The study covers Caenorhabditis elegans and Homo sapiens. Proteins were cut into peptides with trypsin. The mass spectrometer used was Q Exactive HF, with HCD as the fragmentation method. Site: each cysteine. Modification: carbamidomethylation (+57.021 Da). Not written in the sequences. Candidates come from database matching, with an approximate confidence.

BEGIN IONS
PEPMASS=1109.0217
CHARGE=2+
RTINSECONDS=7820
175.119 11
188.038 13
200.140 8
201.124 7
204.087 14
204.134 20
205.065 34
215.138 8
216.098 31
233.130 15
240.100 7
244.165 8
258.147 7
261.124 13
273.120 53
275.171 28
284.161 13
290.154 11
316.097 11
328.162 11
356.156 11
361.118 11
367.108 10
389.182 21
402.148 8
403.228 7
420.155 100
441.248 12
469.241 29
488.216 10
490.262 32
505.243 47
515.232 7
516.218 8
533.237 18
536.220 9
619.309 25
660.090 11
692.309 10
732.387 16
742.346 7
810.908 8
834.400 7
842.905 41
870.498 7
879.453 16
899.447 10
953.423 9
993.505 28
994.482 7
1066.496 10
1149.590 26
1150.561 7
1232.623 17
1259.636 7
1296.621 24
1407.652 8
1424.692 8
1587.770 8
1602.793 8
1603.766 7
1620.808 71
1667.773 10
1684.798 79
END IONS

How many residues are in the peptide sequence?
The peptide has 20 residues.

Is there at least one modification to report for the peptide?
Affirmative: oxidation on M4 and oxidation on M9.

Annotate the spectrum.
204.134: y2 | 275.171: y3 | 403.228: y4 | 490.262: y5 | 619.309: y6 | 732.387: y7 | 879.453: y8 | 993.505: y9 | 1149.590: y11 | 1296.621: y12 | 1424.692: y13 | 1587.770: y14 | 1684.798: y15 | 842.905: y15^2 | 899.447: y16^2 | 216.098: b2 | 273.120: b3 | 420.155: b4 | 533.237: b5 | 258.147: y3-NH3 | 1232.623: y12-CH4SO | 1407.652: y13-NH3 | 1620.808: y15-CH4SO | 1667.773: y15-NH3 | 810.908: y15-CH4SO^2 | 834.400: y15-NH3^2 | 356.156: b4-CH4SO | 402.148: b4-H2O | 469.241: b5-CH4SO | 515.232: b5-H2O | 516.218: b5-NH3 | 505.243: a5 | 205.065: int. GM[+15.9949] | 233.130: int. M[+15.9949]I-CO | 261.124: int. M[+15.9949]I | 389.182: int. PYQ | 536.220: int. PYQM[+15.9949] | 692.309: int. PYQM[+15.9949]GV

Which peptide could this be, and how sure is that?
{"SQGM[+15.9949]IPYQM[+15.9949]GVNFLESQAGK": 0.99}